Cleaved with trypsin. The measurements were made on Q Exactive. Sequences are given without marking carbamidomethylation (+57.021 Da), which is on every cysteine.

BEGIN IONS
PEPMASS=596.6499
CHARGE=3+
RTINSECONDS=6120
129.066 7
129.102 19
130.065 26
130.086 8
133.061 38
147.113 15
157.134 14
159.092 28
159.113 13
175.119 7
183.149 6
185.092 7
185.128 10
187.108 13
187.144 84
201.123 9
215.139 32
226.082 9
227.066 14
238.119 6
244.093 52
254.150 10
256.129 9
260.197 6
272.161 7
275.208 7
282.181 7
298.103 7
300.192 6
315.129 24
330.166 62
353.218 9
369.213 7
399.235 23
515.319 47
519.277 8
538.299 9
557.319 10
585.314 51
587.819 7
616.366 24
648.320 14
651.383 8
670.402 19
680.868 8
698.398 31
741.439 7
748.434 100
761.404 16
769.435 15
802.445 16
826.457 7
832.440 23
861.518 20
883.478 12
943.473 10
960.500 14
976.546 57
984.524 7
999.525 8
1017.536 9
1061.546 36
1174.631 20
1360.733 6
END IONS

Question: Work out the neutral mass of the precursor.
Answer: The expression (m/z − 1.00728) × 3 evaluates to 1786.928 Da.

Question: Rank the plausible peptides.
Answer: DQAISVLTQAIEDEKK [very high, 99%]

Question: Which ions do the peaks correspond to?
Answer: 129.102 y1-H2O | 130.086 y1-NH3 | 147.113 y1 | 226.082 b2-H2O | 227.066 b2-NH3 | 244.093 b2 | 254.150 int(AIS-H2O) | 272.161 int(AIS) | 275.208 y2 | 282.181 int(ISV-H2O) | 298.103 b3-NH3 | 300.192 int(ISV) | 315.129 b3 | 519.277 y4 | 587.819 y10++ | 648.320 y5 | 680.868 y12++ | 761.404 y6 | 832.440 y7 | 943.473 y8-NH3 | 960.500 y8 | 1061.546 y9 | 1174.631 y10 | 1360.733 y12
Probably co-isolated: TLDLPIYVTR (2+, m/z 595.84): 175.119 y1 | 215.139 b2 | 330.166 b3 | 538.299 y4 | 651.383 y5 | 748.434 y6 | 861.518 y7 | 976.546 y8